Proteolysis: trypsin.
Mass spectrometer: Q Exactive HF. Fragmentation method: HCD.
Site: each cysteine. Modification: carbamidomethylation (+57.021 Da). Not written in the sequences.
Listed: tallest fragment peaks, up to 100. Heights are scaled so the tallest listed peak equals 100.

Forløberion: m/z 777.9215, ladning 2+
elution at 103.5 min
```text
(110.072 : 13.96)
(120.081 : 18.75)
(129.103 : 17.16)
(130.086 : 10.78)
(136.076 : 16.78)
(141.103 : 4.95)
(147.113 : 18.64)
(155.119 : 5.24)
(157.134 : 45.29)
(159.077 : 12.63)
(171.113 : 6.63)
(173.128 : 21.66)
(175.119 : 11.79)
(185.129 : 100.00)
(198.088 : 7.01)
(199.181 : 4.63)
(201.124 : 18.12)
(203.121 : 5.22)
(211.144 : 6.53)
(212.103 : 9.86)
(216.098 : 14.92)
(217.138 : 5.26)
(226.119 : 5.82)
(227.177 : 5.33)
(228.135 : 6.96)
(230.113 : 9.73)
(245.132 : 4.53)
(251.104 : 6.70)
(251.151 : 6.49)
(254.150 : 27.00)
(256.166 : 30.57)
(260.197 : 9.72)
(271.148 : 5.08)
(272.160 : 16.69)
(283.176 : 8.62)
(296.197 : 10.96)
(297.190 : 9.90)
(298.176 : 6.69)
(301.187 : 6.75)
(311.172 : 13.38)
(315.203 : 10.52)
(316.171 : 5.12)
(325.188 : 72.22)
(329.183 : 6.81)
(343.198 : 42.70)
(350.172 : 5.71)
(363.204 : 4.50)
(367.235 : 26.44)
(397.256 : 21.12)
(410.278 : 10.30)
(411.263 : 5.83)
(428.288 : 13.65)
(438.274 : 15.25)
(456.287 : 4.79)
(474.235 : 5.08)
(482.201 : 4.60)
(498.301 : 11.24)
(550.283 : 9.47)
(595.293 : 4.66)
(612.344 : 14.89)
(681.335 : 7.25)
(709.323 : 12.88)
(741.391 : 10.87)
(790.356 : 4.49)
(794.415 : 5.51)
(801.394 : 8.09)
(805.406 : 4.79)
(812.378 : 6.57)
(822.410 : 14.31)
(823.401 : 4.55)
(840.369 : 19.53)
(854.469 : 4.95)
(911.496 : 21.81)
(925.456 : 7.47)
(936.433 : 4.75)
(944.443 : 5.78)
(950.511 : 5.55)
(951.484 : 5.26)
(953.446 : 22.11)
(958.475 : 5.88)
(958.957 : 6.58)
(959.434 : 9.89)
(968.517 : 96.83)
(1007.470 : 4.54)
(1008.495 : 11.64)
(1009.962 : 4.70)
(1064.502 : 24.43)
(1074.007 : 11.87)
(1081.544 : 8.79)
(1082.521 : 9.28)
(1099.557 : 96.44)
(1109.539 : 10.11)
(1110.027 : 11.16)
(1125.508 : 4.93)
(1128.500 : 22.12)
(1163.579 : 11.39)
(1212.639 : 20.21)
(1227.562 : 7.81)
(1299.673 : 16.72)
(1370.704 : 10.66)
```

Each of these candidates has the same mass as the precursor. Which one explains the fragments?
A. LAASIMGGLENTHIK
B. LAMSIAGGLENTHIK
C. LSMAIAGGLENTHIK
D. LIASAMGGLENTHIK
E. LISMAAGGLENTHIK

A, sequence LAASIMGGLENTHIK. Matches (b and y ions) = 17 for A, 12 for B, 10 for C, 13 for D and 10 for E.

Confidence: 99%
Ions assigned:
imm H 110.07
y1-18 129.10
y1-17 130.09
y1 147.11
a2 157.13
int(AS) 159.08
int(GL) 171.11
int(SI-28) 173.13
b2 185.13
int(NT-18) 198.09
int(SI) 201.12
int(AAS-18) 212.10
int(NT) 216.10
int(IM-28) 217.14
int(GGL) 228.14
int(AAS) 230.11
int(IM) 245.13
int(HI) 251.15
int(ASI-18) 254.15
b3 256.17
y2 260.20
int(ASI) 272.16
a4 315.20
b4-18 325.19
b4 343.20
y3 397.26
b5-18 438.27
int(ENTH) 482.20
y4 498.30
y10^2 550.28
y5 612.34
y6 741.39
y7 854.47
y8 911.50
y9-18 950.51
y9-17 951.48
y9 968.52
y10-18 1081.54
y10-17 1082.52
y10 1099.56
y11 1212.64
y12 1299.67
y13 1370.70